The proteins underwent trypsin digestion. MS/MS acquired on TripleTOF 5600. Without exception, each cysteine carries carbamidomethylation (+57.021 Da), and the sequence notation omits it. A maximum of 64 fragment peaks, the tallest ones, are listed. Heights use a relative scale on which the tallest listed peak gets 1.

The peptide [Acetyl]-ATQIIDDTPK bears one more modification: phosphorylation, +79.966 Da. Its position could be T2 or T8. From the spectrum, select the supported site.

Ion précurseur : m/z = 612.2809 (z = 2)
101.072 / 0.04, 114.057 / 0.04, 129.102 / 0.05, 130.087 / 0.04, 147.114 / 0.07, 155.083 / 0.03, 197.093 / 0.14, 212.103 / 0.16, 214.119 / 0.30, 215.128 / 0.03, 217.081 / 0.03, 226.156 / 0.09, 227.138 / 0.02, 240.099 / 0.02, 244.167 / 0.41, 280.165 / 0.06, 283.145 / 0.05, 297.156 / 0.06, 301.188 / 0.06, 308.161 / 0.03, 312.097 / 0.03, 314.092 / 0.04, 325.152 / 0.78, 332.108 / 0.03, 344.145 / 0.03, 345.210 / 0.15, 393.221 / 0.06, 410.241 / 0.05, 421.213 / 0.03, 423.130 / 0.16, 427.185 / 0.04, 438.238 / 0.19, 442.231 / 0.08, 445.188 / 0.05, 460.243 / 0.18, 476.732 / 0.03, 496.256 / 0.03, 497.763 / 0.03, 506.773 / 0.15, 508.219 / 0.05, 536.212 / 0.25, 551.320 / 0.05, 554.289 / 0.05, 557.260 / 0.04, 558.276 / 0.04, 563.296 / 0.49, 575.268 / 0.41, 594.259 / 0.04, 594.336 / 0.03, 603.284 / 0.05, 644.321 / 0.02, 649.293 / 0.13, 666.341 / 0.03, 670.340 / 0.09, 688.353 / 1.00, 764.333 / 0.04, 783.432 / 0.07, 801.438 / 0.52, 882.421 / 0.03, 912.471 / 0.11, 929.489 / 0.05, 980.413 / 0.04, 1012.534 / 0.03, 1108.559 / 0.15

Putting the modification on T2 matches y5 at 575.268, y6 at 688.353 and y7 at 801.438; putting it on T8 does not. [Acetyl]-AT[Phospho]QIIDDTPK, modified at T2.

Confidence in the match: almost certain, 99%
Explained peaks:
  147.114 y1
  244.167 y2
  345.210 y3
  460.243 y4
  575.268 y5
  688.353 y6
  801.438 y7
  929.489 y8
  114.057 b1
  423.130 b3
  536.212 b4
  649.293 b5
  764.333 b6
  980.413 b8
  129.102 y1-H2O
  130.087 y1-NH3
  226.156 y2-H2O
  227.138 y2-NH3
  442.231 y4-H2O
  557.260 y5-H2O
  670.340 y6-H2O
  783.432 y7-H2O
  912.471 y8-NH3
  1012.534 y9-H3PO4
  506.773 y9-H3PO4++
  197.093 b2-H3PO4
  325.152 b3-H3PO4
  438.238 b4-H3PO4
  551.320 b5-H3PO4
  666.341 b6-H3PO4
  882.421 b8-H3PO4
  508.219 a4
  563.296 precursor-H3PO4++
  603.284 precursor-H2O++
  217.081 int(DT)
  332.108 int(DDT)
  344.145 int(IDD)
  101.072 imm(Q)